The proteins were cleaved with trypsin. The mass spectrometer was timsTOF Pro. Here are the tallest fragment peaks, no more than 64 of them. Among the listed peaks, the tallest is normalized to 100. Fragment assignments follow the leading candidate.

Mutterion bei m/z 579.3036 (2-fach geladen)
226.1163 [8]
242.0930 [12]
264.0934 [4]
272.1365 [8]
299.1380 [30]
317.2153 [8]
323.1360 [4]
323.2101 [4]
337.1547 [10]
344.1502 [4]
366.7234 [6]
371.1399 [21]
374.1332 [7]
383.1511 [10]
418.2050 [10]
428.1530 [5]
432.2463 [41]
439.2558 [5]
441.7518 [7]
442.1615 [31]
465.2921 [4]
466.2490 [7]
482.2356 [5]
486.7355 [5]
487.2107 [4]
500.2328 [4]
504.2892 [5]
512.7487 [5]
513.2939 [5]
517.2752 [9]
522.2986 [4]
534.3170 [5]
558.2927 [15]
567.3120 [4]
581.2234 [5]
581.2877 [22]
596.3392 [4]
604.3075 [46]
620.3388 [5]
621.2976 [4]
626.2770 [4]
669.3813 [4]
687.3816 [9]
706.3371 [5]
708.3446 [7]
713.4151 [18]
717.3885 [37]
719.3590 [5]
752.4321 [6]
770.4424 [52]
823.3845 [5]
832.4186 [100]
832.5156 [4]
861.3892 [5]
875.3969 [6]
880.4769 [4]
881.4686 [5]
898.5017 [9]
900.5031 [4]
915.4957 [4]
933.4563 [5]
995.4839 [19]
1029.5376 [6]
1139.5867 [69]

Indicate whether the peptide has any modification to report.
Yep: deamidation on N8.

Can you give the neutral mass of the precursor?
Neutral mass: 1156.593 Da; formula: (m/z − 1.00728) × 2.

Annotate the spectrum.
317.2153 → y3 +GLK
432.2463 → y4 +N[Deamidated]
713.4151 → y7 +PAI
770.4424 → y8 +G
898.5017 → y9 +Q
1029.5376 → y10 +M
881.4686 → y9-17
242.0930 → b2-18
371.1399 → b3-17
428.1530 → b4-17
708.3446 → b7-18
823.3845 → b8-18
226.1163 → int GPA
567.3120 → int PAIN[Deamidated]GL

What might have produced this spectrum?
QMQGPAIN[Deamidated]GLK [99%]

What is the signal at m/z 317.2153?
The annotation at m/z 317.2153 is y3, which stands for the last 3 residues (GLK), charge 1+.

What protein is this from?
Phenylalanine--tRNA ligase alpha subunit (pheS, Q57AE0), residues 54 to 64.